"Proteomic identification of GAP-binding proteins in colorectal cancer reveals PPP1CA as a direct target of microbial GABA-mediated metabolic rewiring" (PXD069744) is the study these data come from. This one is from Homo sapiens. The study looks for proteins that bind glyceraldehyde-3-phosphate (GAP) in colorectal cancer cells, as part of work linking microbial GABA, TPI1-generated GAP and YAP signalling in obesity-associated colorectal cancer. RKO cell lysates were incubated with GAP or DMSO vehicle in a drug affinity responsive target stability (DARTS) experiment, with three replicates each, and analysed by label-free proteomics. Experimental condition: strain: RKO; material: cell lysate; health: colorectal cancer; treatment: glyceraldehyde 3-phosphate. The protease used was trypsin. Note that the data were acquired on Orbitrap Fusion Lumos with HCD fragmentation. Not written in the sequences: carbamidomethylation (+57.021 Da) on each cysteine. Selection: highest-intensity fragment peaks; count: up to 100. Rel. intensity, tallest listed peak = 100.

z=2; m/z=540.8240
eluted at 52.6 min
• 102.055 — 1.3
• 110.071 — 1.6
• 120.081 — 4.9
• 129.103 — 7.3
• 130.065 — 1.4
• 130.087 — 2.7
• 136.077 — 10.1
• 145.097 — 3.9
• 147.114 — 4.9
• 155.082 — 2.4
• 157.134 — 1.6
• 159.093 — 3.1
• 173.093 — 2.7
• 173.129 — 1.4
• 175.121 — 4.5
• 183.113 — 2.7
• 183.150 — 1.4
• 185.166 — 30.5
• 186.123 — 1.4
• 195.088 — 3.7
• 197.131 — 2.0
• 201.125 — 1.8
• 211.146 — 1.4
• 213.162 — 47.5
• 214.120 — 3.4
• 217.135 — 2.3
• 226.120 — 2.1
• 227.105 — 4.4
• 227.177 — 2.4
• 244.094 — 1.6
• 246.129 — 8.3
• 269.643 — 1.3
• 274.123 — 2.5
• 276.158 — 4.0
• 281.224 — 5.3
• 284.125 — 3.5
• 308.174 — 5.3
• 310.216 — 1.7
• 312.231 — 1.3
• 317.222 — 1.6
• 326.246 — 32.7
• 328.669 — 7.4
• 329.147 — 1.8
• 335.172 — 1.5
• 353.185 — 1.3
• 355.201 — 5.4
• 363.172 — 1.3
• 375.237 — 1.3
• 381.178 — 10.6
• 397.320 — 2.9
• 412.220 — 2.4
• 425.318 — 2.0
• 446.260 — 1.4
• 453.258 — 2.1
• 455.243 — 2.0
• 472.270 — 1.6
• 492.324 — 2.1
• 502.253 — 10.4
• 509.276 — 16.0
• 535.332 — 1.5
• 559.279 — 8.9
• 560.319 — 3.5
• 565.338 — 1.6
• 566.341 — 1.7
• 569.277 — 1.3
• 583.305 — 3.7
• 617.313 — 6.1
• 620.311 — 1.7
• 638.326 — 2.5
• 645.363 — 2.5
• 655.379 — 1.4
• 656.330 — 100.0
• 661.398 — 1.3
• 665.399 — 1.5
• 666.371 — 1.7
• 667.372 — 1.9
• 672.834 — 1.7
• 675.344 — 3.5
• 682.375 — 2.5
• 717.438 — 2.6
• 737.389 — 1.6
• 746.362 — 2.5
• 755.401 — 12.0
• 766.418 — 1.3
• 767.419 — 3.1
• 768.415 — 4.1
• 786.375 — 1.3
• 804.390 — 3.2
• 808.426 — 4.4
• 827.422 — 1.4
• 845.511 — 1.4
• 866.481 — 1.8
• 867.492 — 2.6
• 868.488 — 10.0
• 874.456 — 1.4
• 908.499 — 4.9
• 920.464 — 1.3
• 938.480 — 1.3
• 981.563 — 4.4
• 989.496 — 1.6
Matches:
- VLLVPGPEKE: almost certain, 99%
PTMs: none; Formula: C50H85N11O15; Monoisotopic mass: 1079.6227 Da; Precursor mass error: +10.0 ppm; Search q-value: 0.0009; Protein match: Synaptic vesicle membrane protein VAT-1 homolog (VAT1, Q99536); Residues: 383-392; Protein's organism: Homo sapiens; Peptide ends: one end was not made by the enzyme; Order not fixed by the main ion series: P7-E8, K9-E10
Peak assignments:
mz,ion
102.055,imm(E)
155.082,internal PG
185.166,a2
197.131,internal VP
213.162,b2
227.105,internal PE
227.177,internal LL
276.158,y2
284.125,internal GPE
310.216,internal LVP
326.246,b3
328.669,y6++
355.201,internal PEK
381.178,internal PGPE
397.320,a4
412.220,internal GPEK
425.318,b4
502.253,y4
509.276,internal PGPEK
559.279,y5
638.326,y6-H2O
656.330,y6
737.389,y7-H2O
755.401,y7
868.488,y8
981.563,y9